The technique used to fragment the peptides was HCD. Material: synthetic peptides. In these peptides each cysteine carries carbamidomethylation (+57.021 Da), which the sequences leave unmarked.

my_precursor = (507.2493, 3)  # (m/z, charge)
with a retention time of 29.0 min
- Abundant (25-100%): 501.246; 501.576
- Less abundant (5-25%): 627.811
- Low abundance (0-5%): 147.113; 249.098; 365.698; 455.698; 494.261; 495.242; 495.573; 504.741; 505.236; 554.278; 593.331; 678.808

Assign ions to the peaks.
147.113: y1, 249.098: b2-NH3, 365.698: y6^2, 455.698: b7-NH3^2, 494.261: y4, 501.246: precursor-H2O^3, 501.576: precursor-NH3^3, 504.741: y8^2, 554.278: y9^2, 593.331: y5, 627.811: y10^2, 678.808: b11-NH3^2

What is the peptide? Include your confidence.
QHFVYDHVFAEK
Match probability: 0.99

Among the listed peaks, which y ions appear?
y1, y4, y5, y6, y8, y9 and y10.

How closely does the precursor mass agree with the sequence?
The calculated m/z is 507.2491, so the error is +0.3 ppm.

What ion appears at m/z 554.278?
The signal at m/z 554.278 is annotated y9^2: the last 9 residues (VYDHVFAEK), charge 2+.